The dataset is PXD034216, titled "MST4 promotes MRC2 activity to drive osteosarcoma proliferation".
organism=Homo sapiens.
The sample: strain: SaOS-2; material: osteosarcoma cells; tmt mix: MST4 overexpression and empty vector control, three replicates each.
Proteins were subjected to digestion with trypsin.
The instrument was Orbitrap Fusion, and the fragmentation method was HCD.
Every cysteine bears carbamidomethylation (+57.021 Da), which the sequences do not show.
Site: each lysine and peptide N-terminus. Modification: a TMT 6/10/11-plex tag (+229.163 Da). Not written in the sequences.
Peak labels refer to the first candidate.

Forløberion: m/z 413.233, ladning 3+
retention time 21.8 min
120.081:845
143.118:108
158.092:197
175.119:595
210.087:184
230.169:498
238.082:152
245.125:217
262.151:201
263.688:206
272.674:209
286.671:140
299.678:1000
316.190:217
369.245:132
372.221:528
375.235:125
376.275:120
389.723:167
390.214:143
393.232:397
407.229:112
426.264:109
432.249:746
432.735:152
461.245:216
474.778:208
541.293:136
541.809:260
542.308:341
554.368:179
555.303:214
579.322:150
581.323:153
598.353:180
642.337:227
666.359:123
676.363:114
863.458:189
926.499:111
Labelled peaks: {"immonium F": 120.081, "y1-NH3": 158.092, "y1": 175.119, "intact tag": 230.169, "y2-NH3": 245.125, "y2": 262.151, "b3^2": 286.671, "y3": 375.235, "p-H2O^3": 407.229, "b2-NH3": 426.264, "b3-NH3": 555.303, "y5": 579.322, "b4-NH3": 642.337, "y6": 666.359, "b6": 863.458}
First choice: RGESFGISR
Certainty: 99%
Modifications: only the fixed ones | Elemental formula: C50[13C]4H89N16[15N]O16 | Matched intensity: 38% | Bond coverage: 5 of 8 | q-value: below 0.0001 | Precursor neutral mass: 1236.677 Da